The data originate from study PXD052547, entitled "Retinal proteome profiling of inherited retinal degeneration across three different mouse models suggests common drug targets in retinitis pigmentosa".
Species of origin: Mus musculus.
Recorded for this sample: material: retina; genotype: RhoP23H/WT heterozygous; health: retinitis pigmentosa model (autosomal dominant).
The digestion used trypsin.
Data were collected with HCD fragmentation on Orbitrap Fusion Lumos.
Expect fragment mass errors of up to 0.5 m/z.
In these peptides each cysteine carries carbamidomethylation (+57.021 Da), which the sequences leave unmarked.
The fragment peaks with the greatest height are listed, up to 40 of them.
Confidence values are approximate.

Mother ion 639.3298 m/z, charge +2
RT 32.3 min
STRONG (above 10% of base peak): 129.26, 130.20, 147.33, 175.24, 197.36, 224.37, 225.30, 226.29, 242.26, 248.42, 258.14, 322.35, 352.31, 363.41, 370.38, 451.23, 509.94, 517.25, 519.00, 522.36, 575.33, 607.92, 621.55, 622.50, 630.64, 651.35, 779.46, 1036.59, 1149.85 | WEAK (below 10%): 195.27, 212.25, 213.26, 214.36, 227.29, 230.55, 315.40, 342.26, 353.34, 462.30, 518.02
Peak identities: y1 +R = 175.24, y2 +F = 322.35, y3 +E = 451.23, y4 +A = 522.36, y5 +E = 651.35, y6 +Q = 779.46, y8 +QE = 1036.59, y8^2 = 519.00, y9 +L = 1149.85, y9^2 = 575.33, b2 +KL = 242.26, b3 +Q = 370.38, y8-H2O^2 = 509.94, b2-H2O = 224.37, b3-H2O = 352.31, a3 = 342.26, parent-H2O^2 = 630.64
Suggested sequence: KLQEQEAEFR (99%)
PTMs: none
Elemental formula: C55H88N16O19
Theoretical neutral mass: 1276.6412 Da
Precursor mass error: +3.0 ppm
Explained intensity: 57%
Cleavages seen: 9 of 9
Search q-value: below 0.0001
Protein match: Rootletin (Crocc, Q8CJ40)
Location: 1352-1361
Taxon: Mus musculus
Precursor neutral mass: 1276.645 Da
Order taken from the database: none